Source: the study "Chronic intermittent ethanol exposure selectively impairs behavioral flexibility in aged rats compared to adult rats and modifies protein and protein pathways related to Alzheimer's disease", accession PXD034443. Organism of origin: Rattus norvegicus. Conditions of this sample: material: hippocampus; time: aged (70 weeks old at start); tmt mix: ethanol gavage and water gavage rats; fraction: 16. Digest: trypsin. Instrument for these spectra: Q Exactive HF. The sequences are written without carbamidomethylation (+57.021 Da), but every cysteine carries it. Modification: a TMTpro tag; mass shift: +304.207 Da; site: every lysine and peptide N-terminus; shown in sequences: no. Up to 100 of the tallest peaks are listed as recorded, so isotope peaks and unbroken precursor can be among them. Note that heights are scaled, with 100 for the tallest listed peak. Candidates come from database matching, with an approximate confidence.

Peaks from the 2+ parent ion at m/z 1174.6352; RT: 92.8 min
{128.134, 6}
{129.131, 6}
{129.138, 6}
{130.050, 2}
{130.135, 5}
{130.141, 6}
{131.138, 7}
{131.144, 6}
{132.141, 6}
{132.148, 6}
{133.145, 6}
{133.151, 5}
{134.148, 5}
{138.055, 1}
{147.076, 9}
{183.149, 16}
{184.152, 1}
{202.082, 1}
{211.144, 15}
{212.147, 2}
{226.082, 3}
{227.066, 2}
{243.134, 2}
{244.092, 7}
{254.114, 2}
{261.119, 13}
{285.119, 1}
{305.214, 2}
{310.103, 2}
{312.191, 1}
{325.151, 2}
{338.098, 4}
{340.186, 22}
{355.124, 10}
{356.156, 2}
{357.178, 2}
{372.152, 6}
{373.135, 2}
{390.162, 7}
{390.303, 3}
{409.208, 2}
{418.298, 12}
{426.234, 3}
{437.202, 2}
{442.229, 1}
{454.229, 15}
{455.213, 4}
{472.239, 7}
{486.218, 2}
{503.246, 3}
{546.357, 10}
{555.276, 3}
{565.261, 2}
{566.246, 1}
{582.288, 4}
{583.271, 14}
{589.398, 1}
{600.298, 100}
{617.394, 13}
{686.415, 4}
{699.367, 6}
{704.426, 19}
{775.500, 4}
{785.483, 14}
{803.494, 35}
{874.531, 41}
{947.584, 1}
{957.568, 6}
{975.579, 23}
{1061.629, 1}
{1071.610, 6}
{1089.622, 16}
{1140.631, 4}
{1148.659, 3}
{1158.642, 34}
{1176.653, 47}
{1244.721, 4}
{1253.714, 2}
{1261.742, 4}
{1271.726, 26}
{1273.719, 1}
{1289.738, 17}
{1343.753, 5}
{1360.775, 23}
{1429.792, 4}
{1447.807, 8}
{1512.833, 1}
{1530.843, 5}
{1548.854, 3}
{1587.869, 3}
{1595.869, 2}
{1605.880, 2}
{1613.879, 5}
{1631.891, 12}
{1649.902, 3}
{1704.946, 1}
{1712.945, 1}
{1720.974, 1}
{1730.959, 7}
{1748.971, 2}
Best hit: IQASVATNSIASTTVPLENQ
P(correct): 0.99
Close rivals: none in contention
Molecular formula: C94[13C]7H171N25[15N]2O36 | Monoisotopic mass: 2347.2556 Da | Precursor mass error: +0.1 ppm | Cleavages seen: 19 of 19 | Precursor neutral mass: 2347.256 Da | Stretches of unproven order: none
Peak annotations:
  147.076 y_1
  261.119 y_2
  390.162 y_3
  503.246 y_4
  600.298 y_5
  699.367 y_6
  418.298 b_1
  546.357 b_2
  617.394 b_3
  704.426 b_4
  803.494 b_5
  874.531 b_6
  975.579 b_7
  1089.622 b_8
  1176.653 b_9
  1289.738 b_10
  1360.775 b_11
  1447.807 b_12
  1548.854 b_13
  1649.902 b_14
  1748.971 b_15
  244.092 y_2-NH3
  372.152 y_3-H2O
  373.135 y_3-NH3
  486.218 y_4-NH3
  582.288 y_5-H2O
  583.271 y_5-NH3
  686.415 b_4-H2O
  785.483 b_5-H2O
  957.568 b_7-H2O
  1071.610 b_8-H2O
  1158.642 b_9-H2O
  1271.726 b_10-H2O
  1343.753 b_11-NH3
  1429.792 b_12-H2O
  1530.843 b_13-H2O
  1631.891 b_14-H2O
  1730.959 b_15-H2O
  390.303 a_1
  589.398 a_3
  775.500 a_5
  947.584 a_7
  1061.629 a_8
  1148.659 a_9
  1261.742 a_10
  1720.974 a_15
  183.149 internal-PL-CO
  202.082 internal-NS
  211.144 internal-PL
  243.134 internal-LE
  340.186 internal-PLE
  357.178 internal-LEN
  454.229 internal-PLEN
  305.214 whole tag
  128.134 reporter
  129.131 reporter
  129.138 reporter
  130.135 reporter
  130.141 reporter
  131.138 reporter
  131.144 reporter
  132.141 reporter
  132.148 reporter
  133.145 reporter
  133.151 reporter
  134.148 reporter
  184.152 internal-PL-CO M+1
  212.147 internal-PL M+1